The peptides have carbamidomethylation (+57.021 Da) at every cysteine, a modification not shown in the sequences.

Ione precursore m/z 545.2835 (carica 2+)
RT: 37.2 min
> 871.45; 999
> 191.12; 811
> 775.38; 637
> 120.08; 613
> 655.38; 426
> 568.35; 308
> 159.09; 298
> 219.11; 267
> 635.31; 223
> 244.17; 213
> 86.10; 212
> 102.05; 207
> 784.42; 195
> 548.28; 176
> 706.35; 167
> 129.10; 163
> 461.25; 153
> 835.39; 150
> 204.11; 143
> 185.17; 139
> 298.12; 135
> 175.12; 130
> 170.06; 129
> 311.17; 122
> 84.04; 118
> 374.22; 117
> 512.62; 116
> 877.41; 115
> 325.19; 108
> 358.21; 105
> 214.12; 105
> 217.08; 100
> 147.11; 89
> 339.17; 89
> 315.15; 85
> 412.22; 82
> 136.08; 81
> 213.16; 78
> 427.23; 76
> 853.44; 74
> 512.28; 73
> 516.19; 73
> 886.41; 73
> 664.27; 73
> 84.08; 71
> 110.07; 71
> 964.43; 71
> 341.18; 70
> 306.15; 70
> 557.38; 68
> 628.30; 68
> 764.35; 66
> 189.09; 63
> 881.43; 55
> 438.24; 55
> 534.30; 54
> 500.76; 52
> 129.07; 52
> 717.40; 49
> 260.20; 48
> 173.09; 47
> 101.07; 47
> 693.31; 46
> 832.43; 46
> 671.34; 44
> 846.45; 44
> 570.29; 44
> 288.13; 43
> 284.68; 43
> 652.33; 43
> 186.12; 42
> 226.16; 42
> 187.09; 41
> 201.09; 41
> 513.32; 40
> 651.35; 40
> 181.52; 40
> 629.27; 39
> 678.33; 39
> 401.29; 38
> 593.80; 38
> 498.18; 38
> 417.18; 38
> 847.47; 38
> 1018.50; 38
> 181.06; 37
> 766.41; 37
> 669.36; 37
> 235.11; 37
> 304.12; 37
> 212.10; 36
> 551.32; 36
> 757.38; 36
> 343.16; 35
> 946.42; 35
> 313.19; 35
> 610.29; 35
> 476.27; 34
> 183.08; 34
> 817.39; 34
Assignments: 147.11 y1 +K; 244.17 y2 +P; 358.21 y3 +N; 568.35 y5 +PL; 284.68 y5^2+; 655.38 y6 +S; 784.42 y7 +E; 871.45 y8 +S; 219.11 b2 +AF; 306.15 b3 +S; 129.10 y1-H2O; 226.16 y2-H2O; 341.18 y3-NH3; 551.32 y5-NH3; 766.41 y7-H2O; 853.44 y8-H2O; 427.23 y8-H2O^2+; 500.76 y9-H2O^2+; 288.13 b3-H2O; 417.18 b4-H2O; 191.12 a2; 189.09 internal SE-CO; 212.10 internal NP; 217.08 internal SE; 235.11 internal FS; 304.12 internal SES; 325.19 internal PLN; 412.22 internal SPLN; 84.04 imm. E-H2O; 84.08 imm. K-NH3; 86.10 imm. L/I; 102.05 imm. E; 120.08 imm. F
Potential peptides: {"AFSESPLNPK": "confident, 99%"}
Mods: none | Formula: C49H76N12O16 | Theoretical neutral mass: 1088.5502 Da | Explained intensity: 51% | Cleavages seen: 7 of 9 | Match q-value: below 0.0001 | From protein: Coatomer subunit gamma (TGME49_273370, A0A125YNC3) | Position in protein: 47-56 | Taxon: Toxoplasma gondii | Order not shown by the fragments: A1-F2, P6-L7
Probably mixed in: EAGVVNVEEASSSGAAR, charge 3, m/z 544.93; its peaks: 175.12 y1; 201.09 b2; 374.22 y4; 461.25 y5; 548.28 y6; 570.29 b6; 635.31 y7; 669.36 b7; 706.35 y8; 835.39 y9; 964.43 y10

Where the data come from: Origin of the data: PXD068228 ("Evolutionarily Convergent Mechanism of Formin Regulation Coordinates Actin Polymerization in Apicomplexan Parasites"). In terms of species, the sample is from Toxoplasma gondii ME49. Experimental condition: strain: ME49; extract: in-gel tryptic digest. The proteins were cleaved with trypsin. Spectrometer: Orbitrap Eclipse.